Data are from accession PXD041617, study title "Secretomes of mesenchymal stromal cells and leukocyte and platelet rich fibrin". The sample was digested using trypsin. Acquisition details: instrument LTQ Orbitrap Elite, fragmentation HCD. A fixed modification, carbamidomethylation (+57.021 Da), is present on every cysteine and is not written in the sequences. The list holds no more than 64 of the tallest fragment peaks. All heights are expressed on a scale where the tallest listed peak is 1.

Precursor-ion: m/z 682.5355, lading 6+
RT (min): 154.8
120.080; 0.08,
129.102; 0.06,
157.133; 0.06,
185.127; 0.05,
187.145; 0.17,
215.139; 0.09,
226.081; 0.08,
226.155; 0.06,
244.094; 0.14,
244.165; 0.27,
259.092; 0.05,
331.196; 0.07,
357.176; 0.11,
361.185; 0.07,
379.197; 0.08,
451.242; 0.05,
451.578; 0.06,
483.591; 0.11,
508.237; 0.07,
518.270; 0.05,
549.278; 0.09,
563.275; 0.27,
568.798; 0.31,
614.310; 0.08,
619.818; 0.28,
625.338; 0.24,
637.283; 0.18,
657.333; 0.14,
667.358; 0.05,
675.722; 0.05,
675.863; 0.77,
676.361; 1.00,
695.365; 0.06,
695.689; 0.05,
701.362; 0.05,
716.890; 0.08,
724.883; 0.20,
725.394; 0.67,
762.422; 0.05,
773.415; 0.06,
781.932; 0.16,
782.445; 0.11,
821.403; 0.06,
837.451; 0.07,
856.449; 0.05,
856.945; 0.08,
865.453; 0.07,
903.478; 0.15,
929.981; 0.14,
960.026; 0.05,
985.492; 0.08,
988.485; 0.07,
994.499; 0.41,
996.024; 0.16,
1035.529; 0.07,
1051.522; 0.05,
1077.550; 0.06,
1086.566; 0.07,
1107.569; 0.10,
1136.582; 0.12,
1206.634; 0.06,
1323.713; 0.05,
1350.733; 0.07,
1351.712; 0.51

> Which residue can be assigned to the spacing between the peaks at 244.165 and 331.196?
Gap 87.031: serine (S), residue mass 87.032.

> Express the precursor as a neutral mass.
In daltons, 4089.169, from (m/z − 1.00728) × 6.

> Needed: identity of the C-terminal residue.
Lysine, K.

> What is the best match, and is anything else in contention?
SGNTFRPEVHLLPPPSEELALNELVTLTCLARGFSPK - very likely, 90%

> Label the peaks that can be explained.
120.08 (Imm-F), 129.10 (y1-H2O), 157.13 (LA-CO internal), 185.13 (LA internal), 187.15 (TL-CO internal), 215.14 (TL internal), 226.08 (NE-H2O internal), 226.16 (y2-H2O), 244.09 (NE internal), 244.17 (y2), 259.09 (EE internal), 331.20 (y3), 357.18 (LNE internal), 379.20 (PPPS internal), 451.24 (b12 3+), 451.58 (b12 3+ 13C), 483.59 (b13 3+), 508.24 (PPPSE internal), 518.27 (y9 2+), 563.28 (b10 2+), 568.80 (y10 2+), 619.82 (b11 2+), 625.34 (y11 2+), 637.28 (PPPSEE internal), 667.36 (b12-H2O 2+), 675.86 (y12 2+), 676.36 (b12 2+), 716.89 (y13-NH3 2+), 724.88 (b13 2+), 725.39 (y13 2+), 762.42 (y7), 773.42 (b14 2+), 781.93 (y14 2+), 837.45 (y15-H2O 2+), 856.45 (b16-H2O 2+), 856.95 (b16-NH3 2+), 865.45 (b16 2+), 903.48 (y16 2+), 929.98 (b17 2+), 960.03 (y17 2+), 985.49 (b18-H2O 2+), 988.49 (b9), 994.50 (b18 2+), 1035.53 (y9), 1077.55 (b20-H2O 2+), 1086.57 (b20 2+), 1136.58 (y10), 1323.71 (a12), 1350.73 (y12), 1351.71 (b12)

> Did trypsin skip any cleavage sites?
1 found, after R32.

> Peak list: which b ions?
b9, b10, b11, b12, b13, b14, b16, b17, b18 and b20.

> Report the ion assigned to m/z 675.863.
At m/z 675.863: y12 2+, corresponding to the last 12 residues (TLTCLARGFSPK), charge 2+.